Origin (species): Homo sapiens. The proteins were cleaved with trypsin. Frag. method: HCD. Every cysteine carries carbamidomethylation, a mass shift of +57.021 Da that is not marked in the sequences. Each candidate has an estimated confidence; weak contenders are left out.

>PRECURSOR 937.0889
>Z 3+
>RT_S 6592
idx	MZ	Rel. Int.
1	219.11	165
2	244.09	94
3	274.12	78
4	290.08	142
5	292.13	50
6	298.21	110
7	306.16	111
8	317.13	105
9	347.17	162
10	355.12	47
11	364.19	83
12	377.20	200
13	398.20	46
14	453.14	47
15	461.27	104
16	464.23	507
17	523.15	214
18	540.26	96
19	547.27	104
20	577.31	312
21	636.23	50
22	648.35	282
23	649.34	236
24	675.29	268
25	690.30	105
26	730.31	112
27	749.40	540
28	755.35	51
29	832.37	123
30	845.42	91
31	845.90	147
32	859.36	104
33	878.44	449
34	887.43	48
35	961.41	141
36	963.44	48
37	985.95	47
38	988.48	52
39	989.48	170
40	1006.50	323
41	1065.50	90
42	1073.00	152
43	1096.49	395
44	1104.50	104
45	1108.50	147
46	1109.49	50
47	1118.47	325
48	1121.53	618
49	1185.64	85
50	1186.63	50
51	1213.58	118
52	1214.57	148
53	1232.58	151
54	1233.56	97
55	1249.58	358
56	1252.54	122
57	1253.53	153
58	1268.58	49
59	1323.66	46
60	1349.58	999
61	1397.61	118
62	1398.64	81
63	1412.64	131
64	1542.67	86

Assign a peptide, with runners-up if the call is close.
[Carbamyl]-ETGKPKGYGFCEYQDQETALSAMR
Match probability: 85%
Lower-ranked matches: ETGKPK[Carbamyl]GYGFCEYQDQETALSAMR 10%
Positional isomers that this scan does not fully resolve.

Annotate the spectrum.
244.09 int(QD) | 290.08 int(CE) | 292.13 int(YQ) | 306.16 y2+ | 377.20 y3+ | 453.14 int(CEY) | 464.23 y4+ | 577.31 y5+ | 648.35 y6+ | 690.30 b12-H2O++ | 749.40 y7+ | 878.44 y8+ | 887.43 b8-NH3+ | 988.48 y9-H2O+ | 989.48 y9-NH3+ | 1006.50 y9+ | 1104.50 y10-NH3+ | 1121.53 y10+ | 1249.58 y11+ | 1268.58 b11+ | 1397.61 b12+ | 1412.64 y12+ | 1542.67 b13-H2O+

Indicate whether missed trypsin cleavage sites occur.
1 missed, following K6.

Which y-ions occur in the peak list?
y2, y3, y4, y5, y6, y7, y8, y9, y10, y11 and y12.